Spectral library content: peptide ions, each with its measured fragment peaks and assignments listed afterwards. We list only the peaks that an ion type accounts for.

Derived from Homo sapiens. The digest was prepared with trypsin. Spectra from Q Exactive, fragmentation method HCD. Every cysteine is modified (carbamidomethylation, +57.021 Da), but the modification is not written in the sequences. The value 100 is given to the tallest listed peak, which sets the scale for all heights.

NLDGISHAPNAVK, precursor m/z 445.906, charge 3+
110.072,81 (Imm-H)
129.102,59 (y1-H2O)
130.086,48 (y1-NH3)
143.118,10 (GI-CO internal)
147.113,62 (y1)
171.113,7 (GI internal)
173.129,8 (IS-CO internal)
181.109,14 (HA-CO internal)
183.113,37 (IS-H2O internal)
197.103,7 (SH-CO internal)
200.139,100 (a2)
201.123,12 (IS internal)
209.104,18 (HA internal)
211.107,7 (b2-NH3)
212.103,9 (PN internal)
225.098,17 (SH internal)
228.134,11 (b2)
246.181,12 (y2)
258.145,7 (GIS internal)
283.140,24 (APN internal)
286.140,8 (LDG internal)
317.219,8 (y3)
354.176,6 (APNA internal)
368.709,10 (y7++)
382.208,10 (PNAV internal)
412.225,19 (y8++)
497.278,8 (y10++)
497.778,8 (y10++ iso1)
528.315,46 (y5)
599.351,37 (y6)
736.408,8 (y7)
823.435,10 (y8)
Confidence in the match: high

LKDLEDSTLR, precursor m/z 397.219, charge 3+
84.045,13 (Imm-E-H2O)
84.081,37 (Imm-K-NH3)
86.097,100 (Imm-L/I)
88.040,7 (Imm-D)
102.055,16 (Imm-E)
112.087,3 (Imm-R-NH3)
158.092,4 (y1-NH3)
175.119,29 (y1)
242.184,4 (b2)
271.176,5 (y2-NH3)
288.203,20 (y2)
357.212,9 (b3)
389.250,20 (y3)
458.269,9 (y4-H2O)
476.282,23 (y4)
486.257,5 (KDLE internal)
573.298,4 (y5-H2O)
591.309,20 (y5)
Confidence in the match: fairly high